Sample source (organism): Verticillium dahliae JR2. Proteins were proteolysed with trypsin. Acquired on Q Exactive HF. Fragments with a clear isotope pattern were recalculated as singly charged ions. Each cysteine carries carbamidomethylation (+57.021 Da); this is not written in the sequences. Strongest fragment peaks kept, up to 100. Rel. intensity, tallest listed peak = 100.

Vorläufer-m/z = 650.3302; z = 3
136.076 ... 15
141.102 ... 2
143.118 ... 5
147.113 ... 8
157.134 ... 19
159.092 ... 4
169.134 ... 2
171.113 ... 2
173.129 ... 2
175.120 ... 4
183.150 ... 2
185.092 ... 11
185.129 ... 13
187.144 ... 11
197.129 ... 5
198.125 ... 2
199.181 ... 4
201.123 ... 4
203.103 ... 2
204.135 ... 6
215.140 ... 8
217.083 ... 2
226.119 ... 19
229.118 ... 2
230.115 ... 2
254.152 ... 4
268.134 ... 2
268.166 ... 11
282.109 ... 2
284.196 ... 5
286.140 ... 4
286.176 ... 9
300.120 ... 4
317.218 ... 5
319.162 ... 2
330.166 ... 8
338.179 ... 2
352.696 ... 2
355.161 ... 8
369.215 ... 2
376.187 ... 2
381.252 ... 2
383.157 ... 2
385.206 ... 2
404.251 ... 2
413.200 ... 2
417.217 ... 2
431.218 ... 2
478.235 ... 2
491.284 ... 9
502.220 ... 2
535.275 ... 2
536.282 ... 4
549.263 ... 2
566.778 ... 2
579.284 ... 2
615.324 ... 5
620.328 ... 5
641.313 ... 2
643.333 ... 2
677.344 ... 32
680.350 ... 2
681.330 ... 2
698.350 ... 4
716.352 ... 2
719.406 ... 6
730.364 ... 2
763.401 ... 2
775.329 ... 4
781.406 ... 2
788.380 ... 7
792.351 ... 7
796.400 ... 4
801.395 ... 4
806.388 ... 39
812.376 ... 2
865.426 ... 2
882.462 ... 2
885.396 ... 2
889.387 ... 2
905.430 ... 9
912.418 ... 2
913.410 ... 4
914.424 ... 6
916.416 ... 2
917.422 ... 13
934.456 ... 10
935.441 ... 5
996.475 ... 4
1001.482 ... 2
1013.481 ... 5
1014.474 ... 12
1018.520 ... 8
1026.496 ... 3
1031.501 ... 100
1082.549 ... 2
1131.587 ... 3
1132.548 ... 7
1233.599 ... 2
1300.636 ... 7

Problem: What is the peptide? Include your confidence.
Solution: ALTLDTTTTPQEGESSGIK (0.99)

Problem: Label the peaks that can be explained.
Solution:
| m/z | ion |
|---|---|
| 1031.501 | y10 |
| 806.388 | y8 |
| 677.344 | y7 |
| 157.134 | a2 |
| 226.119 | internal PQ |
| 185.129 | b2 |
| 917.422 | y9-NH3 |
| 1014.474 | y10-NH3 |
| 187.144 | internal LT-CO |
| 185.092 | internal TT-H2O |
| 268.166 | b3-H2O |
| 934.456 | y9 |
| 491.284 | y5 |
| 286.176 | b3 |
| 330.166 | internal TLD |
| 355.161 | internal PQE |
| 147.113 | y1 |
| 215.140 | internal LT |
| 1132.548 | y11 |
| 788.380 | y8-H2O |
| 620.328 | y6 |
| 1013.481 | y10-H2O |
| 317.218 | y3 |
| 143.118 | internal GI-CO |
| 197.129 | internal LT-H2O |
| 201.123 | internal LD-CO |
| 198.125 | internal PQ-CO |
| 217.083 | internal DT |
| 404.251 | y4 |
| 1233.599 | y12 |
| 171.113 | internal GI |
| 229.118 | internal LD |
| 566.778 | y11++ |
| 381.252 | b4-H2O |
| 203.103 | internal TT |

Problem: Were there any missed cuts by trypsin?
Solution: Missed sites: 0.

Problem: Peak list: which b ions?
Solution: b2 and b3.